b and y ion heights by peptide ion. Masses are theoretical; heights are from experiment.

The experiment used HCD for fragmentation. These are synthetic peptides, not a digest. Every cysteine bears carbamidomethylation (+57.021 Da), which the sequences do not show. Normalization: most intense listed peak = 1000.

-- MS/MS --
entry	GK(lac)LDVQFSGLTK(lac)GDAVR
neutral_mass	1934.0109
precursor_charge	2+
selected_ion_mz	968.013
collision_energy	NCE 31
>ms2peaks
[175.119] 165 "y1"
[258.145] 1000 "b2"
[274.187] 56 "y2"
[345.224] 219 "y3"
[371.229] 235 "b3"
[460.251] 39 "y4"
[466.264] 1 "y8 2+"
[474.245] 37 "b8 2+"
[486.256] 213 "b4"
[517.273] 239 "y5"
[538.291] 7 "y10 2+"
[585.324] 178 "b5"
[611.825] 6 "y11 2+"
[675.854] 6 "y12 2+"
[713.383] 50 "b6"
[717.389] 130 "y6"
[725.388] 1 "y13 2+"
[818.437] 195 "y7"
[831.423] 9 "b15 2+"
[839.444] 5 "y15 2+"
[860.451] 37 "b7"
[931.521] 70 "y8"
[939.502] 4 "y16 2+"
[947.483] 13 "b8"
[988.542] 308 "y9"
[1075.574] 475 "y10"
[1117.589] 2 "b10"
[1218.636] 7 "b11"
[1222.643] 521 "y11"
[1350.701] 431 "y12"
[1449.770] 97 "y13"
[1564.797] 151 "y14"
[1677.881] 58 "y15"

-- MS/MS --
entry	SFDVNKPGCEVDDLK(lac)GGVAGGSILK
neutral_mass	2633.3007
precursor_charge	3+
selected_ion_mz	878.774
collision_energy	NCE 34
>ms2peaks
[147.113] 202 "y1"
[187.144] 70 "y3 2+"
[235.108] 157 "b2"
[260.197] 127 "y2"
[350.135] 410 "b3"
[449.203] 53 "b4"
[460.313] 41 "y4"
[517.334] 43 "y5"
[563.246] 43 "b5"
[574.356] 253 "y6"
[645.393] 293 "y7"
[744.461] 80 "y8"
[801.483] 232 "y9"
[858.504] 1000 "y10"
[1058.620] 296 "y11"
[1171.704] 54 "y12"
[1286.731] 38 "y13"
[1401.758] 61 "y14"
[1789.900] 38 "y17"

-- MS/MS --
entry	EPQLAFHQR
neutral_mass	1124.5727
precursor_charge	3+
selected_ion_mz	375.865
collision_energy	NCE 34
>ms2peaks
[175.119] 747 "y1"
[220.622] 793 "y3 2+"
[227.103] 17 "b2"
[294.156] 357 "y4 2+"
[303.178] 695 "y2"
[329.675] 194 "y5 2+"
[386.217] 29 "y6 2+"
[440.236] 1000 "y3"
[587.305] 559 "y4"
[658.342] 677 "y5"
[771.426] 71 "y6"

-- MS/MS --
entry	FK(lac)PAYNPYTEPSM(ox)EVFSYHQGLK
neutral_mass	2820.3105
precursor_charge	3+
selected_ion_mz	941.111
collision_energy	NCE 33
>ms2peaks
[147.113] 130 "y1"
[260.197] 39 "y2"
[317.218] 188 "y3"
[348.192] 1000 "b2"
[445.245] 87 "b3"
[445.277] 195 "y4"
[516.282] 55 "b4"
[582.336] 471 "y5"
[677.827] 90 "y11 2+"
[679.345] 96 "b5"
[721.343] 98 "y12 2+"
[745.399] 234 "y6"
[769.869] 299 "y13 2+"
[793.388] 300 "b6"
[832.431] 503 "y7"
[966.446] 40 "y16 2+"
[979.500] 723 "y8"
[1014.972] 268 "y17 2+"
[1071.994] 39 "y18 2+"
[1078.568] 309 "y9"
[1154.552] 46 "b9"
[1207.611] 249 "y10"
[1237.570] 130 "y21 2+"
[1354.646] 48 "y11"
[1441.678] 73 "y12"
[1538.731] 693 "y13"
[1667.773] 80 "y14"
[1768.821] 97 "y15"

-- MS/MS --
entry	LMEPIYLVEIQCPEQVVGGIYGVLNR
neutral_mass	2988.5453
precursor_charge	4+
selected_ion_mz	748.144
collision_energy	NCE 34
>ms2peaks
[175.119] 114 "y1"
[245.132] 180 "b2"
[289.162] 104 "y2"
[361.203] 32 "y6 2+"
[374.174] 133 "b3"
[402.246] 186 "y3"
[471.227] 45 "b4"
[501.314] 104 "y4"
[558.336] 670 "y5"
[584.311] 110 "b5"
[721.399] 732 "y6"
[747.375] 237 "b6"
[750.912] 37 "y14 2+"
[830.927] 19 "y15 2+"
[834.483] 87 "y7"
[860.459] 206 "b7"
[891.505] 221 "y8"
[948.526] 1000 "y9"
[959.527] 147 "b8"
[1047.595] 446 "y10"
[1088.570] 106 "b9"
[1146.663] 140 "y11"
[1201.654] 30 "b10"
[1203.628] 20 "y21 2+"
[1274.722] 63 "y12"
[1403.764] 23 "y13"
[1500.817] 113 "y14"

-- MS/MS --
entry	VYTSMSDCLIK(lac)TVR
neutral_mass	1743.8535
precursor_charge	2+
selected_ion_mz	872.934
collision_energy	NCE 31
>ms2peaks
[175.119] 1000 "y1"
[263.139] 943 "b2"
[274.187] 88 "y2"
[375.235] 759 "y3"
[538.792] 11 "y8 2+"
[575.351] 598 "y4"
[688.435] 289 "y5"
[736.344] 110 "b12 2+"
[741.868] 61 "y12 2+"
[784.318] 74 "b7"
[785.878] 51 "b13 2+"
[801.519] 108 "y6"
[1170.517] 59 "b10"
[1294.649] 16 "y10"
[1370.633] 8 "b11"
[1471.681] 22 "b12"

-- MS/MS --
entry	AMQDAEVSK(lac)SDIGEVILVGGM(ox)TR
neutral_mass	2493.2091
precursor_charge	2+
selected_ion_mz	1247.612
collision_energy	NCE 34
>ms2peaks
[175.119] 688 "y1"
[446.170] 170 "b4"
[537.245] 1000 "y5"
[636.313] 296 "y6"
[646.250] 188 "b6"
[749.397] 373 "y7"
[1147.614] 353 "y11"
[1462.757] 244 "y14"
[1749.905] 495 "y16"